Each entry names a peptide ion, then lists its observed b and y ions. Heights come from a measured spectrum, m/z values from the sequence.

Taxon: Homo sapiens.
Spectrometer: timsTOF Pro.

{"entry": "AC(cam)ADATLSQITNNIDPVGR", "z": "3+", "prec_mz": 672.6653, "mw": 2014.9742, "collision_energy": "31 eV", "mz": [590.224, 543.289, 884.458, 232.075, 918.399, 770.416, 418.139, 489.176, 1226.649, 428.262, 790.340, 1098.590, 703.308, 985.506, 656.373, 272.148], "int": [100, 96, 96, 88, 88, 79, 72, 64, 63, 61, 54, 44, 41, 41, 27, 10], "annotation": ["b(6)", "y(5)", "y(8)", "b(2)", "b(9)", "y(7)", "b(4)", "b(5)", "y(11)", "y(4)", "b(8)", "y(10)", "b(7)", "y(9)", "y(6)", "y(5)²⁺"]}

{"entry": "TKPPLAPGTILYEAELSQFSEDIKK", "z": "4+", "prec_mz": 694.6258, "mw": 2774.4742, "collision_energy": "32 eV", "mz": [891.488, 719.393, 762.383, 866.462, 1084.560, 900.457, 275.208, 537.340, 503.319, 632.361, 863.499, 388.292, 697.862, 608.377, 762.451, 976.583, 1081.552, 1194.636], "int": [100, 96, 93, 81, 81, 70, 69, 66, 66, 64, 63, 61, 51, 43, 40, 39, 37, 31], "annotation": ["b(17)²⁺", "y(6)", "y(13)²⁺", "y(7)", "y(19)²⁺", "y(15)²⁺", "y(2)", "b(5)", "y(4)", "y(5)", "b(9)", "y(3)", "y(12)²⁺", "b(6)", "b(8)", "b(10)", "y(9)", "y(10)"]}

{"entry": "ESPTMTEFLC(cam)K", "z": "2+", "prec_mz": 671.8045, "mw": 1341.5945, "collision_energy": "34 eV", "mz": [1029.474, 307.143, 415.182, 420.228, 696.339, 797.386, 567.296, 776.313, 928.427], "int": [100, 76, 69, 68, 65, 59, 56, 51, 48], "annotation": ["y(8)", "y(2)", "b(4)", "y(3)", "y(5)", "y(6)", "y(4)", "b(7)", "y(7)"]}

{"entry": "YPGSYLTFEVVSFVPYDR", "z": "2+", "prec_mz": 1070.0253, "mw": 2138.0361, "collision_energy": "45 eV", "mz": [929.440, 1210.610, 982.499, 1256.620, 550.262], "int": [100, 80, 69, 61, 51], "annotation": ["b(8)", "y(10)", "y(8)", "b(11)", "y(4)"]}

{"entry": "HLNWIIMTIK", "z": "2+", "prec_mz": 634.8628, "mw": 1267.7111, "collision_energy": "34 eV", "mz": [251.150, 492.285, 664.357, 361.245, 718.453, 260.197, 551.273, 1018.575, 605.369, 908.481, 1131.659, 777.441, 365.193, 1009.529, 904.532], "int": [100, 80, 69, 63, 61, 59, 54, 51, 47, 44, 44, 36, 36, 25, 18], "annotation": ["b(2)", "y(4)", "b(5)", "y(3)", "y(6)", "y(2)", "b(4)", "y(8)", "y(5)", "b(7)", "y(9)", "b(6)", "b(3)", "b(8)", "y(7)"]}

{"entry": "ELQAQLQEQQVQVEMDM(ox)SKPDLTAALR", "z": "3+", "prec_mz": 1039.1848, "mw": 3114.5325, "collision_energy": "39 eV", "mz": [910.948, 797.384, 1153.062, 1130.533, 984.584, 1333.678, 1088.541, 846.918, 940.473, 1373.181, 359.240, 442.230, 856.489, 732.863, 1337.662, 811.431, 371.193, 683.372, 570.288, 1217.091, 1024.511], "int": [100, 66, 57, 51, 50, 47, 44, 43, 43, 43, 43, 40, 39, 35, 34, 30, 29, 28, 23, 15, 4], "annotation": ["y(16)²⁺", "y(14)²⁺", "y(20)²⁺", "b(19)²⁺", "y(9)", "y(12)", "y(19)²⁺", "y(15)²⁺", "b(8)", "y(24)²⁺", "y(3)", "b(4)", "y(8)", "y(13)²⁺", "y(23)²⁺", "b(7)", "b(3)", "b(6)", "b(5)", "y(21)²⁺", "y(18)²⁺"]}

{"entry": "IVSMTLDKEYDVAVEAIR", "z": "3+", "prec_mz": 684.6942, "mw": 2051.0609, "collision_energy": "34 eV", "mz": [488.283, 590.800, 359.240, 811.425, 760.901, 920.461, 658.388, 969.996, 587.351, 1295.619, 939.482, 757.457, 648.313, 733.366, 888.486, 1035.547, 1407.711, 872.484], "int": [100, 97, 81, 80, 78, 78, 76, 64, 63, 57, 56, 50, 49, 49, 46, 40, 34, 28], "annotation": ["y(4)", "b(10)²⁺", "y(3)", "y(14)²⁺", "y(13)²⁺", "y(16)²⁺", "y(6)", "y(17)²⁺", "y(5)", "b(11)", "b(17)²⁺", "y(7)", "b(11)²⁺", "b(13)²⁺", "b(8)", "y(9)", "y(12)", "y(8)"]}

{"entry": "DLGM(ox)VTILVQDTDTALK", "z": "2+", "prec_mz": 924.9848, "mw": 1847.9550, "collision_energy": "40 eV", "mz": [1086.586, 958.528, 547.309, 990.510, 1317.726, 763.383, 1103.594], "int": [100, 77, 68, 68, 64, 52, 23], "annotation": ["b(10)", "b(9)", "y(5)", "y(9)", "y(12)", "y(7)", "y(10)"]}

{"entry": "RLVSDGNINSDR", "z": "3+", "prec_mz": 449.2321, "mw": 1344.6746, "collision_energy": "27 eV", "mz": [491.221, 571.320, 604.305, 742.384, 270.192, 628.341, 718.348, 377.178, 586.289, 456.293, 369.261, 775.369], "int": [100, 72, 67, 63, 59, 56, 53, 42, 39, 38, 36, 32], "annotation": ["y(4)", "b(5)", "y(5)", "b(7)", "b(2)", "b(6)", "y(6)", "y(3)", "b(11)²⁺", "b(4)", "b(3)", "y(7)"]}

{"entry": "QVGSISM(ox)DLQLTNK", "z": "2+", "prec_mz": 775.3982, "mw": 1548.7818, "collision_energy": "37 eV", "mz": [362.203, 285.156, 1322.662, 572.304, 1075.509, 716.430, 978.492, 603.346, 1065.525, 1178.609, 834.366], "int": [100, 57, 47, 45, 44, 39, 38, 35, 29, 23, 4], "annotation": ["y(3)", "b(3)", "y(12)", "b(6)", "b(10)", "y(6)", "y(8)", "y(5)", "y(9)", "y(10)", "b(8)"]}